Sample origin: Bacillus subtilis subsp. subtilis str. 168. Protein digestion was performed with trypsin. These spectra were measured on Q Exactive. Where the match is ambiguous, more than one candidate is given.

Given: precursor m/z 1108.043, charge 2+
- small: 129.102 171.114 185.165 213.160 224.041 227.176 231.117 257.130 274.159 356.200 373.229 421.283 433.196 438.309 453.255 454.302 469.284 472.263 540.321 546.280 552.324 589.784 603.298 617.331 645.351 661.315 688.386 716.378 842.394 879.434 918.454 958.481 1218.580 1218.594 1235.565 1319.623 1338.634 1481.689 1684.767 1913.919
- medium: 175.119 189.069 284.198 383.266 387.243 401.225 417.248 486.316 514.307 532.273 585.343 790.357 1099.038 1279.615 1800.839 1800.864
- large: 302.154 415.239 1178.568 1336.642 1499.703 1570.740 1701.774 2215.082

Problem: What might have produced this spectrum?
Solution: MGLLVMAYGTPYKEEDIER, probability 99%

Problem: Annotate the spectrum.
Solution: y1 (175.12), y3 (417.25), y4 (532.27), y5 (661.32), y6 (790.36), y7 (918.45), y9 (1178.57), y9^2 (589.78), y10 (1279.62), y11 (1336.64), y12 (1499.70), y13 (1570.74), y14 (1701.77), y15 (1800.84), y16 (1913.92), b2 (189.07), b3 (302.15), b4 (415.24), b5 (514.31), b6 (645.35), b7 (716.38), b8 (879.43), y11-17 (1319.62), y12-18 (1481.69), y14-17 (1684.77), a3 (274.16), a4 (387.24), a7 (688.39), p-18^2 (1099.04), p (2215.08), internal GL (171.11), internal LV-28 (185.17), internal LV (213.16), internal LL (227.18), internal VM (231.12), internal GLL (284.20), internal GLLV (383.27)